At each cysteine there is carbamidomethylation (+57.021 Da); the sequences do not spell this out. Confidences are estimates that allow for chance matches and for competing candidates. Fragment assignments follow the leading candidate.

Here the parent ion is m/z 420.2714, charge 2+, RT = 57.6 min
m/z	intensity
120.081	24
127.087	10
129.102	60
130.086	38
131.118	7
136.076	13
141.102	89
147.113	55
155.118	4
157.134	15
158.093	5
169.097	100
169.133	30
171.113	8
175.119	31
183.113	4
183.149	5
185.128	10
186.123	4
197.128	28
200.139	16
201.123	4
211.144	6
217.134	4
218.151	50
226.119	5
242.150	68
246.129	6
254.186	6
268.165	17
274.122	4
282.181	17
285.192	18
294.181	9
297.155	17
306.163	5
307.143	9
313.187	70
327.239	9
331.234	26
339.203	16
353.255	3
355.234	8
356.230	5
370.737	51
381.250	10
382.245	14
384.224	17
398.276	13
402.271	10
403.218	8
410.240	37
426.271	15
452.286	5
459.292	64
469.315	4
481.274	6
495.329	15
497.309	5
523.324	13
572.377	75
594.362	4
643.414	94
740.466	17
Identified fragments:
mz,ion
147.113,y1+
218.151,y2+
331.234,y3+
402.271,y4+
459.292,y5+
572.377,y6+
643.414,y7+
740.466,y8+
370.737,y8++
197.128,b2+
268.165,b3+
381.250,b4+
129.102,y1-H2O+
130.086,y1-NH3+
200.139,y2-H2O+
201.123,y2-NH3+
169.133,a2+
353.255,a4+
141.102,internal PA-CO
157.134,internal AI-CO
169.097,internal PA
171.113,internal IG
185.128,internal AI
242.150,internal AIG
282.181,internal PAI
313.187,internal AIGA
339.203,internal PAIG
355.234,internal IGAL
410.240,internal PAIGA
523.324,internal PAIGAL
What it could be:
1. VPAIGALAK - confident
Modified residues: none
Chemical formula: C39H70N10O10
Theoretical neutral mass: 838.5276 Da
Share of listed intensity explained: 78%
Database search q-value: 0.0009
Measured neutral mass: 838.528 Da
Specificity: one end was not made by the enzyme
Residues whose order the peaks leave open: none

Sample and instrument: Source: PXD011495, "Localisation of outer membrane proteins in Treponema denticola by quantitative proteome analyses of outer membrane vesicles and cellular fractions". The sample was sourced from Treponema denticola ATCC 35405. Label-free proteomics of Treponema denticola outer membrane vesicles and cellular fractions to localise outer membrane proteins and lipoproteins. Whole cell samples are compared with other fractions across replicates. Sample details: strain: ATCC 35405. Digestion was done with trypsin. MS instrument: Q Exactive.